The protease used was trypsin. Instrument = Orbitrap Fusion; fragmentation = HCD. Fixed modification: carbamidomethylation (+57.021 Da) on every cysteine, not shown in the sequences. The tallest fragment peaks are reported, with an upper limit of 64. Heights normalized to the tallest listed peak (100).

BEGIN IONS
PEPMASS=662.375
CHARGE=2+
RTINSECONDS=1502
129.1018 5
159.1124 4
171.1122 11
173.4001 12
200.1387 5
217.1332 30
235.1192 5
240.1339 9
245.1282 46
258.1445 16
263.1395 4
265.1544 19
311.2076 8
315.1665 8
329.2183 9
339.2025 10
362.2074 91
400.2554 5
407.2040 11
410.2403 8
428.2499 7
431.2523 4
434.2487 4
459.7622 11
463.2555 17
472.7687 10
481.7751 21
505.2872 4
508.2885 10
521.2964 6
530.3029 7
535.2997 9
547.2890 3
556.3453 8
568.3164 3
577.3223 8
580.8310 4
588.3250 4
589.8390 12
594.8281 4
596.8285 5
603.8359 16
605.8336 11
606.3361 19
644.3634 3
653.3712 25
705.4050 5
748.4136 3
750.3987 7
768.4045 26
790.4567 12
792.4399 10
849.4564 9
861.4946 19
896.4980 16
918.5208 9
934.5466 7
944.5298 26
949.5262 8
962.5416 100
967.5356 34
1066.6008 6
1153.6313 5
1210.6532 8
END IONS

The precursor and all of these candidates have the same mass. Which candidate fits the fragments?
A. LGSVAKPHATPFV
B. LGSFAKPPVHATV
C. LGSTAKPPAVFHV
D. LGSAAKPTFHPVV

Which one? A, LGSVAKPHATPFV. b and y ions matched to peaks: 22 for A, 8 for B, 9 for C and 8 for D.

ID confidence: almost certain, 99%
Annotation: {"962.5416": "b10", "362.2074": "y3", "245.1282": "int. PF", "967.5356": "y9", "217.1332": "int. PF-CO", "768.4045": "y7", "944.5298": "b10-H2O", "653.3712": "precursor-H2O++", "481.7751": "b10++", "861.4946": "b9", "265.1544": "y2", "463.2555": "y4", "603.8359": "b12++", "896.4980": "y8", "258.1445": "b3", "790.4567": "b8", "605.8336": "y12++", "171.1122": "b2", "407.2040": "int. PHAT", "472.7687": "b10-H2O++", "339.2025": "b4-H2O", "240.1339": "b3-H2O", "556.3453": "b6", "315.1665": "int. GSVA", "949.5262": "y9-H2O", "1210.6532": "y12", "410.2403": "b5-H2O", "577.3223": "y11++", "934.5466": "a10", "530.3029": "b11++", "428.2499": "b5", "750.3987": "y7-H2O", "1066.6008": "y10", "521.2964": "b11-H2O++", "200.1387": "int. AK", "1153.6313": "y11", "400.2554": "a5", "596.8285": "y12-H2O++", "235.1192": "int. PH", "431.2523": "b9++", "434.2487": "int. AKPH", "594.8281": "b12-H2O++", "568.3164": "y11-H2O++"}